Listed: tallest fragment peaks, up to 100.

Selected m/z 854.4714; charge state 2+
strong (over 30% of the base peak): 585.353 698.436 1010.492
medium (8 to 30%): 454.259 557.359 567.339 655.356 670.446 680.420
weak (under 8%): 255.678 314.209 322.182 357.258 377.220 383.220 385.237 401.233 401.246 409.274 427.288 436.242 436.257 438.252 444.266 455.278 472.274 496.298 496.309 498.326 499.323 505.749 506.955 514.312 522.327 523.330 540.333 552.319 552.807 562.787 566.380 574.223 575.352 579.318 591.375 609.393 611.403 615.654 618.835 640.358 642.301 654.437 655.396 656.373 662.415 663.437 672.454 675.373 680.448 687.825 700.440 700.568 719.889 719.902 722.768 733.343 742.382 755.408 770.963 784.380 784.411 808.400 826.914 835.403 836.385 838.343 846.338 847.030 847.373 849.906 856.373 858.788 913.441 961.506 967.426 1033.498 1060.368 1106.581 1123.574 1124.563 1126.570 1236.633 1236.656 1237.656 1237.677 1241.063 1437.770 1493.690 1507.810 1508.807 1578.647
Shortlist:
- SLASLLLPEEPVHFR - very high
Modifications: none; Molecular formula: C79H126N20O22; Precursor error: -4.3 ppm; Intensity explained: 61%; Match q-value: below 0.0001; Neutral mass: 1706.928 Da; Residues whose order the peaks leave open: S1-L2, A3-S4, P11-H13, F14-R15
Peak identities: 1010.492 (y8), 585.353 (b6), 698.436 (b7), 680.420 (b7-H2O), 567.339 (b6-H2O), 454.259 (b5-H2O), 557.359 (a6), 670.446 (a7), 655.356 (y5), 1123.574 (y9), 472.274 (b5), 618.835 (y10++), 913.441 (y7), 505.749 (y8++), 1236.656 (y10), 1508.807 (y13 isotope), 675.373 (y11++), 427.288 (int(SLLL)), 1507.810 (y13), 322.182 (y2), 385.237 (int(LASL))

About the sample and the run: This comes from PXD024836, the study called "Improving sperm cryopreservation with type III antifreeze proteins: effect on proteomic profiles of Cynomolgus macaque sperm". Washed sperm were sonicated in lysis buffer, and protein was quantified by BCA and digested with trypsin. Peptides were separated on a 25 cm C18 column with a nanoElute UHPLC and analysed label-free on a timsTOF Pro in PASEF mode. The sample: organism: Macaca fascicularis; material: sperm. The digestion used trypsin. Source instrument: timsTOF Pro.